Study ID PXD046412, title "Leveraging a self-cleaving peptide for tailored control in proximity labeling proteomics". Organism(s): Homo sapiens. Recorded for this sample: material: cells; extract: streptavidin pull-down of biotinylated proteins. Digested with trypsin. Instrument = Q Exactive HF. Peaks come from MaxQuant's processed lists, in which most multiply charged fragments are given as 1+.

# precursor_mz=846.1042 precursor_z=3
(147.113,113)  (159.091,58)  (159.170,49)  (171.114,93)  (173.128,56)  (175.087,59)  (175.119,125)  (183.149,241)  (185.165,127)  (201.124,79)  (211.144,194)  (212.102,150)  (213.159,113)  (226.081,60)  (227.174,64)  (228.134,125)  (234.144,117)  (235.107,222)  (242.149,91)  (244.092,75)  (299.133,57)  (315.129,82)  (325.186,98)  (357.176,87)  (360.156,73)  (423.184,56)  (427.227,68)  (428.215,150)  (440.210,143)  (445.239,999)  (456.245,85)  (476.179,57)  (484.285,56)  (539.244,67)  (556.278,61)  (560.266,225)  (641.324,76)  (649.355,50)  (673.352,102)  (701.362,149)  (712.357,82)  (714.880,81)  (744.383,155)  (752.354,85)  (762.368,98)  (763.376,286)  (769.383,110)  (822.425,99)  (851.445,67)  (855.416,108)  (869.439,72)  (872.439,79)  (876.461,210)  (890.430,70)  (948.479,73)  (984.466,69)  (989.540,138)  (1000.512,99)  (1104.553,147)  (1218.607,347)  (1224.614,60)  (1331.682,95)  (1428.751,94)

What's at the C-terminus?
The residue is lysine (K).

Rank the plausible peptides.
VANQDLQVQLDQALQQALDPNSK - secure, 99%

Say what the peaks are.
{"147.113": "y1", "171.114": "b2", "234.144": "y2", "299.133": "int. PNS", "315.129": "int. DQA", "357.176": "int. QDL", "427.227": "y4-H2O", "428.215": "y4-NH3", "440.210": "int. LDPN", "445.239": "y4", "456.245": "int. DLQV", "560.266": "y5", "641.324": "b6", "673.352": "y6", "744.383": "y7", "752.354": "b7-NH3", "769.383": "b7", "855.416": "y8-NH3", "872.439": "y8", "948.479": "y17++", "1000.512": "y9", "1224.614": "b11"}

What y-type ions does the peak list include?
y1, y2, y4, y5, y6, y7, y8, y9 and y17.

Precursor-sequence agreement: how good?
Calculated m/z: 846.1049; error: -0.8 ppm.